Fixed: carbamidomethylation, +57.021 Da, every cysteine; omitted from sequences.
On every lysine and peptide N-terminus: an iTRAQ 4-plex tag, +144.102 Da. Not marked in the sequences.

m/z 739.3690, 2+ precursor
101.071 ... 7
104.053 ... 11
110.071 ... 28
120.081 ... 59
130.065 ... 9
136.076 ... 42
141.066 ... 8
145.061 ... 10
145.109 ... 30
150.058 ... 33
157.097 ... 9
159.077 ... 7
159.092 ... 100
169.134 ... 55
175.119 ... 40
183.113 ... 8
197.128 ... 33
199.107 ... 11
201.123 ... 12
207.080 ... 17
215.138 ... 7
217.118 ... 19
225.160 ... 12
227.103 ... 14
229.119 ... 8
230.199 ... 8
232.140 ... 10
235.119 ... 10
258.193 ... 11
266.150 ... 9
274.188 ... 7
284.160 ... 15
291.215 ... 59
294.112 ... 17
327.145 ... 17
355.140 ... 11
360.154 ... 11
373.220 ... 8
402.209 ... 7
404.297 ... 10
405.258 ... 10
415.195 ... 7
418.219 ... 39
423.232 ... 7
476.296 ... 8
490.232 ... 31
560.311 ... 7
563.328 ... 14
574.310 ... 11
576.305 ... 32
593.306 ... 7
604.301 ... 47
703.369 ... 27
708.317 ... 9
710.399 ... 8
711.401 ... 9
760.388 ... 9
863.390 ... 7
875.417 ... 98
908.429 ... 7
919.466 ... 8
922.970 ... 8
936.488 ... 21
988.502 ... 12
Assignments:
104.05: imm(M)
145.11: intact tag
150.06: y1+
159.09: imm(W)
207.08: y2+
232.14: b1+
266.15: internal-PVS-H2O
284.16: internal-PVS
294.11: y3+
418.22: b2+
490.23: y5+
576.31: a3+
604.30: b3+
703.37: b4+
760.39: b5+
875.42: b6+
988.50: b7+
Best match: SWWVGDIPVSGM
Match probability: 99%
Also possible: nothing close
Calculated monoisotopic mass: 1476.7193 Da
Error: +2.8 ppm
Backbone bonds with an ion: 10 of 11
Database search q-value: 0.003
Protein: Izumo sperm-egg fusion protein 4 (Izumo4, D3Z690)
Residues: 49-60
Taxon: Mus musculus
Observed mass: 1476.723 Da
Residues the ladder does not order: P8-V9

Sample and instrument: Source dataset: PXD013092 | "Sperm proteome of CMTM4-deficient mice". The material is from Mus musculus. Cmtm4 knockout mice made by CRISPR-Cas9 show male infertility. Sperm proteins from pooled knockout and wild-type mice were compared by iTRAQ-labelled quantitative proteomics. Sample conditions: material: sperm; itraq mix: Cmtm4 knockout and wild type. Proteins were proteolysed with trypsin. Instrument of acquisition: Q Exactive.